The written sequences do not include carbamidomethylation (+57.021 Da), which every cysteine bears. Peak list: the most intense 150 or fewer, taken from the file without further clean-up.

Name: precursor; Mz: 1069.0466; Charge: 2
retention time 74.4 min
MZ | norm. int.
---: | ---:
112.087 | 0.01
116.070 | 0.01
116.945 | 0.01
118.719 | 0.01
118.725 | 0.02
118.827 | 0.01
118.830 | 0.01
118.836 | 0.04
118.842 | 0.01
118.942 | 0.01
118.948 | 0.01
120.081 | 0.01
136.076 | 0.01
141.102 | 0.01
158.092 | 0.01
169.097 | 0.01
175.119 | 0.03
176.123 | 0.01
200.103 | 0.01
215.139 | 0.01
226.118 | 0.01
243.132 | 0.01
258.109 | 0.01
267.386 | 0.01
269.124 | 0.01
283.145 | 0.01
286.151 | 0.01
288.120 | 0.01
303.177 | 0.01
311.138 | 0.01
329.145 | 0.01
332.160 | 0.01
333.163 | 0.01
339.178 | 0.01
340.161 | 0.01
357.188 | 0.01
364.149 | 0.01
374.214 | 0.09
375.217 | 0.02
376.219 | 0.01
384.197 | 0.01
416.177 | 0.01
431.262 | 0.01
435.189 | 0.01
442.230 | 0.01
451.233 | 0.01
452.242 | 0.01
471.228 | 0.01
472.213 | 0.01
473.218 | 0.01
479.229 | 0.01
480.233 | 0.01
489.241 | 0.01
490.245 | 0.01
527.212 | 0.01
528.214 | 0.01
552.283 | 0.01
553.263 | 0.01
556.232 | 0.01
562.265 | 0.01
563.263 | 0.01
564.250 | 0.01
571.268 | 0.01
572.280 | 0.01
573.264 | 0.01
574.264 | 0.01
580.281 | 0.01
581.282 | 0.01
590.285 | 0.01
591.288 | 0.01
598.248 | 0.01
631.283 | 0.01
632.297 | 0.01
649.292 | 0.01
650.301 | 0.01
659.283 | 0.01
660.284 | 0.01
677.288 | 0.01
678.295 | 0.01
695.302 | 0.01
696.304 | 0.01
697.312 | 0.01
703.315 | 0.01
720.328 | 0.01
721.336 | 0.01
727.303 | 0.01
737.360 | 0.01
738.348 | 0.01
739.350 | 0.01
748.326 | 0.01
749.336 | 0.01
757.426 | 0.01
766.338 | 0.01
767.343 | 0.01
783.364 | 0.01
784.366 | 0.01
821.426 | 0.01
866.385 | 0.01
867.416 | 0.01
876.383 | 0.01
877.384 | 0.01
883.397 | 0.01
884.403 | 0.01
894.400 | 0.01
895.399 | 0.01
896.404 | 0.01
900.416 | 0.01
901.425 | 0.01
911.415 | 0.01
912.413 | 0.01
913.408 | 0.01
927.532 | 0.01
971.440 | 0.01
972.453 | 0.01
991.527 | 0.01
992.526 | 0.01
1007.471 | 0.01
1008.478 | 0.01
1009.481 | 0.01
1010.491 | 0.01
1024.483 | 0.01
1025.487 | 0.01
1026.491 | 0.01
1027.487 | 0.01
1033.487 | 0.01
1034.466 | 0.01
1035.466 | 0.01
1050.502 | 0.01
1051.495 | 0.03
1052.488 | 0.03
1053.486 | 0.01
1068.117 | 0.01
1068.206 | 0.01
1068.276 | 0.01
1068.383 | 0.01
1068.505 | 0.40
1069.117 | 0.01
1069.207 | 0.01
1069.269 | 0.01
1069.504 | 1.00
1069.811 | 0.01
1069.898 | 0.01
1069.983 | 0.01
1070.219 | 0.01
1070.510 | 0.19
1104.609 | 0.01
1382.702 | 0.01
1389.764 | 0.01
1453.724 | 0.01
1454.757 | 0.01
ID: ELAQEIADYLGISM(+15.99)GVANVK
Confidence: good
Modifications: oxidation on M14
Elemental formula: C93H153N23O32S
Precursor mass error: +0.6 ppm
Bond coverage: 9 of 19
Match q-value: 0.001
Protein: Ribose-phosphate pyrophosphokinase (prs, A0A857DGK9)
Location: 16-35
Taxon: Dehalobacter restrictus
Observed mass: 2136.079 Da
Assigned peaks:
m/z 136.076: Y immonium
m/z 215.139: a2
m/z 243.132: b2
m/z 431.262: y4
m/z 442.230: b4
m/z 553.263: b5-H2O
m/z 571.268: b5
m/z 821.426: y8
m/z 927.532: y10-CH4SO
m/z 991.527: y10
m/z 992.526: y10 isotope
m/z 1033.487: b9
m/z 1104.609: y11
m/z 1382.702: y13
m/z 1453.724: y14

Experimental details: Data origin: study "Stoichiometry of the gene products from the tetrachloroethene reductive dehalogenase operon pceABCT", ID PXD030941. The biological source of the sample is Dehalobacter restrictus. Proteins were digested with trypsin. Acquired on Orbitrap Exploris 480 with HCD.